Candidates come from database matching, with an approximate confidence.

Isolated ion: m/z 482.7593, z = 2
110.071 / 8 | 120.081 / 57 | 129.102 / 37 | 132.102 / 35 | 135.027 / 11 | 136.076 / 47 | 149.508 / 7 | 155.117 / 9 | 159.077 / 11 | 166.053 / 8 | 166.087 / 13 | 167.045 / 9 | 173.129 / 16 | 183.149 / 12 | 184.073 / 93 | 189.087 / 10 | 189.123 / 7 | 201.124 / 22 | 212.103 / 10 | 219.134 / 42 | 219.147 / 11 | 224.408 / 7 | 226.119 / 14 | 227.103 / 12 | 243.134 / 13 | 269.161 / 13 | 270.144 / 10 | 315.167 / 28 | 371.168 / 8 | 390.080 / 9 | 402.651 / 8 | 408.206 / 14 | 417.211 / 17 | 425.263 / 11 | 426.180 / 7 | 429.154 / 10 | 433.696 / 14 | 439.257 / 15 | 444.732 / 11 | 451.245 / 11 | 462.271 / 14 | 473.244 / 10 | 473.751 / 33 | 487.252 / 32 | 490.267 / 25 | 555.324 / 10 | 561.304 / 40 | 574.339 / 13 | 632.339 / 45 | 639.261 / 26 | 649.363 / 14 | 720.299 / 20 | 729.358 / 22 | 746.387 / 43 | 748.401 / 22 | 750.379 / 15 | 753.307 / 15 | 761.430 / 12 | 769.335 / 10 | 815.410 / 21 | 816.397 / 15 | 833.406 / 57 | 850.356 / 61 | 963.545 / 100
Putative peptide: KDFVAANSL
Reliability: confident, 98%
Calculated mass: 963.5025 Da
Precursor error: +1.6 ppm
Intensity explained: 41%
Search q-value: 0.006
Protein: Integral membrane protein GPR137B (GPR137B, O60478)
Location: 101-109
Precursor neutral mass: 963.504 Da
Residues whose order the peaks leave open: K1-V4
Annotated peaks:
110.071 / 8 unknown | 120.081 / 57 F immonium | 129.102 / 37 unknown | 132.102 / 35 y1 | 135.027 / 11 unknown | 136.076 / 47 unknown | 149.508 / 7 unknown | 155.117 / 9 unknown | 159.077 / 11 unknown | 166.053 / 8 unknown | 166.087 / 13 unknown | 167.045 / 9 unknown | 173.129 / 16 unknown | 183.149 / 12 unknown | 184.073 / 93 unknown | 189.087 / 10 unknown | 189.123 / 7 unknown | 201.124 / 22 y2-H2O | 212.103 / 10 unknown | 219.134 / 42 y2 | 219.147 / 11 unknown | 224.408 / 7 unknown | 226.119 / 14 b2-H2O | 227.103 / 12 b2-NH3 | 243.134 / 13 unknown | 269.161 / 13 unknown | 270.144 / 10 unknown | 315.167 / 28 y3-H2O | 371.168 / 8 unknown | 390.080 / 9 unknown | 402.651 / 8 unknown | 408.206 / 14 b8-H2O++ | 417.211 / 17 b8++ | 425.263 / 11 unknown | 426.180 / 7 unknown | 429.154 / 10 unknown | 433.696 / 14 unknown | 439.257 / 15 unknown | 444.732 / 11 unknown | 451.245 / 11 unknown | 462.271 / 14 a4 | 473.244 / 10 b4-NH3 | 473.751 / 33 parent-H2O++ | 487.252 / 32 unknown | 490.267 / 25 b4 | 555.324 / 10 unknown | 561.304 / 40 b5 | 574.339 / 13 unknown | 632.339 / 45 b6 | 639.261 / 26 unknown | 649.363 / 14 unknown | 720.299 / 20 unknown | 729.358 / 22 b7-NH3 | 746.387 / 43 b7 | 748.401 / 22 unknown | 750.379 / 15 unknown | 753.307 / 15 unknown | 761.430 / 12 unknown | 769.335 / 10 unknown | 815.410 / 21 b8-H2O | 816.397 / 15 b8-NH3 | 833.406 / 57 b8 | 850.356 / 61 unknown | 963.545 / 100 unknown

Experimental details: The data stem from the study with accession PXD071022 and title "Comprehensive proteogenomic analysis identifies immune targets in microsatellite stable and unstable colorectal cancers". organism=Homo sapiens. No protease step here; the peptides were measured undigested. Spectra from Orbitrap Ascend.